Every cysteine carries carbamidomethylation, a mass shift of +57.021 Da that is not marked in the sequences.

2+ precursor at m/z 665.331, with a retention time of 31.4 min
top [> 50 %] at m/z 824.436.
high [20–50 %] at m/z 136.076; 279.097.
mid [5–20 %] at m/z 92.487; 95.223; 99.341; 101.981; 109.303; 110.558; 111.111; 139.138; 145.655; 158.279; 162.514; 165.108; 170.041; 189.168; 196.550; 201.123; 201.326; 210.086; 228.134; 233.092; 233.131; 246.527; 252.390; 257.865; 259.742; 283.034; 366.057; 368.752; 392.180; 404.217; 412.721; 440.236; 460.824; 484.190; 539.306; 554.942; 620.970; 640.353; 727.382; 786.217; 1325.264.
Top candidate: YDLNPSTVHQR (99%)
PTMs: none; Molecular formula: C57H88N18O19; Matched intensity: 50%; Backbone bonds with an ion: 7 of 10; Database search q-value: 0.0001; Order not fixed by the main ion series: Y1-D2, H9-R11
Fragment assignments:
136.076: imm Y
201.123: internal TV
228.134: internal LN
279.097: b2
392.180: b3
412.721: y7 2+
440.236: y3
539.306: y4
640.353: y5
727.382: y6
824.436: y7

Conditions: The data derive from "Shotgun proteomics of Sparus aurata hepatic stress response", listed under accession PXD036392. The sample comes from Sparus aurata. Proteolysis was carried out with trypsin. Spectra from Q Exactive.